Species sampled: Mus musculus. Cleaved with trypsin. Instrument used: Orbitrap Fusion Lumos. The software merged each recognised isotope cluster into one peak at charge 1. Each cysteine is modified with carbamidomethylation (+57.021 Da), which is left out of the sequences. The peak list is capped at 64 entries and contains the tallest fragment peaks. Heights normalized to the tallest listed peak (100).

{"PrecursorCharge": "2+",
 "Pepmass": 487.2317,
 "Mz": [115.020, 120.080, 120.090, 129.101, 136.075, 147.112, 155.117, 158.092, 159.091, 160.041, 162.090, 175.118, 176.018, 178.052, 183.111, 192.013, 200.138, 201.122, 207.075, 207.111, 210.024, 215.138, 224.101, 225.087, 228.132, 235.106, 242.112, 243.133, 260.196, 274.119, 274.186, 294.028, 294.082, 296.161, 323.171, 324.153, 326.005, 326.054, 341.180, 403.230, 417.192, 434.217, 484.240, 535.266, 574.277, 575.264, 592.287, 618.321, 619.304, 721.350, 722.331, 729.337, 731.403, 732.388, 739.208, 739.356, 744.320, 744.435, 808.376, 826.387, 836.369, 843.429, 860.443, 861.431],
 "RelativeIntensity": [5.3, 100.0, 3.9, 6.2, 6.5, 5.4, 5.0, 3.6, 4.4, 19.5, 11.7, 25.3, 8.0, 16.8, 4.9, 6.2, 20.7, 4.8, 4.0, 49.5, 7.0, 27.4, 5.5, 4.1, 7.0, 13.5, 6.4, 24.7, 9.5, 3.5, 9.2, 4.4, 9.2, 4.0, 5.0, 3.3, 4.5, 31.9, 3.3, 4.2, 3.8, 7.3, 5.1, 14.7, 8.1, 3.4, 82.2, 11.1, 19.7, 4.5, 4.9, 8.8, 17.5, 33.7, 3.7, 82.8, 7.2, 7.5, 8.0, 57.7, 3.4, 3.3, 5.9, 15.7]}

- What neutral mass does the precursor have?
  Subtract 1.00728 from the m/z and multiply the result by 2: 972.449 Da.

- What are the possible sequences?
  {"FSFGTCVR": "99%"}

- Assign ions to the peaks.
  120.080: immonium F; 739.356: y6; 592.287: y5; 826.387: y7; 207.111: a2; 175.118: y1; 535.266: y4; 235.106: b2; 274.186: y2; 574.277: y5-H2O; 808.376: y7-H2O; 434.217: y3; 722.331: y6-NH3; 721.350: y6-H2O; 417.192: y3-NH3; 158.092: y1-NH3; 575.264: y5-NH3

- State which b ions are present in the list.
  b2.

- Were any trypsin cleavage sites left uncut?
  No.

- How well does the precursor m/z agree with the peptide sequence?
  theoretical_mz=487.2316; error=+0.1 ppm.

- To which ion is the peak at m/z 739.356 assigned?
  At m/z 739.356 the ion is y6, which denotes the last 6 residues (FGTCVR), charge 1+.